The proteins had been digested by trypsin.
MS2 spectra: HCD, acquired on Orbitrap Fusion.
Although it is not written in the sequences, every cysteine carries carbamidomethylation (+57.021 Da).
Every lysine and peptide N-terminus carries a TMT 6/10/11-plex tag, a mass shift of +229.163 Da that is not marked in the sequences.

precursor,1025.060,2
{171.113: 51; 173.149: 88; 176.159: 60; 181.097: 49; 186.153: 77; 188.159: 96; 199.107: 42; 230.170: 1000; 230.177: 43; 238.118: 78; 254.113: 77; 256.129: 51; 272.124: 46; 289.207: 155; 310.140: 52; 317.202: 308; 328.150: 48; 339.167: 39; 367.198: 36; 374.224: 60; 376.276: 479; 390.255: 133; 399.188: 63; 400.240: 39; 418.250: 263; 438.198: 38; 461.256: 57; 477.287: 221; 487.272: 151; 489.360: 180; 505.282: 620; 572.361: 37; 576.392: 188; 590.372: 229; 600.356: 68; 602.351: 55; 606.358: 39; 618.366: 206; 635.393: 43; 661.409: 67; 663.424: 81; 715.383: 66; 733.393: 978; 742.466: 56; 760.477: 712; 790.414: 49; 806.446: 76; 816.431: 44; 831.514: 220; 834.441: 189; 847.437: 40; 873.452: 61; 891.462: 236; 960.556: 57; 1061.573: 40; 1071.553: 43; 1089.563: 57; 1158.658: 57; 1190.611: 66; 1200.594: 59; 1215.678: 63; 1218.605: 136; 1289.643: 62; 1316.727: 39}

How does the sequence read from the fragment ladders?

Precursor neutral mass is 2048.105 Da (m/z 1025.060, charge state 2+).

y ladder from the C-terminus, baseline water + proton = 19.018:
y1 376.276: +357.258 = K(+229.16)
y2 489.360: +113.084 = L/I
y3 576.392: +87.032 = S
y4 663.424: +87.032 = S
y5 760.477: +97.053 = P
y6 831.514: +71.037 = A
y7 960.556: +129.042 = E
y9 1158.658: +198.102 = a gap, perhaps P + T
y10 1215.678: +57.020 = G
y11 1316.727: +101.049 = T
MH+ exceeds the last y ion by 732.39, corresponding to a stretch of undetermined residues

Start at 1.007 (a proton) and follow the b series from the N-terminus:
b1 317.202: +316.195 = S with the terminal +229.16
b2 418.250: +101.048 = T
b3 505.282: +87.032 = S
b4 618.366: +113.084 = L/I
b5 733.393: +115.027 = D
b6 834.441: +101.048 = T
b7 891.462: +57.021 = G
b9 1089.563: +198.101 = a gap, perhaps P + T
b10 1218.605: +129.042 = E
b11 1289.643: +71.038 = A

Sequence with mass gaps: STSLDTG[gap 198.101]EAPSSLK. L stands for leucine or isoleucine, which have the same mass.

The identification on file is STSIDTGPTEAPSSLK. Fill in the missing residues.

PT weighs 198.100, for the gap of 198.101.
Whole peptide: calculated 2048.104 Da, measured 2048.105.

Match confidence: 0.99
Ion assignments: [(376.276, "y1"), (489.360, "y2"), (576.392, "y3"), (663.424, "y4"), (760.477, "y5"), (831.514, "y6"), (960.556, "y7"), (1158.658, "y9"), (1215.678, "y10"), (1316.727, "y11"), (816.431, "y14^2"), (317.202, "b1"), (418.250, "b2"), (505.282, "b3"), (618.366, "b4"), (733.393, "b5"), (834.441, "b6"), (891.462, "b7"), (1089.563, "b9"), (1218.605, "b10"), (1289.643, "b11"), (742.466, "y5-H2O"), (400.240, "b2-H2O"), (487.272, "b3-H2O"), (600.356, "b4-H2O"), (715.383, "b5-H2O"), (873.452, "b7-H2O"), (1071.553, "b9-H2O"), (1200.594, "b10-H2O"), (289.207, "a1"), (390.255, "a2"), (477.287, "a3"), (590.372, "a4"), (806.446, "a6"), (1061.573, "a9"), (1190.611, "a10"), (171.113, "internal-PT-CO"), (181.097, "internal-PT-H2O"), (199.107, "internal-PT"), (238.118, "internal-TGP-H2O"), (254.113, "internal-PSS-H2O"), (256.129, "internal-TGP"), (272.124, "internal-PSS"), (310.140, "internal-PTE-H2O"), (328.150, "internal-PTE"), (399.188, "internal-PTEA"), (230.170, "cleaved tag")]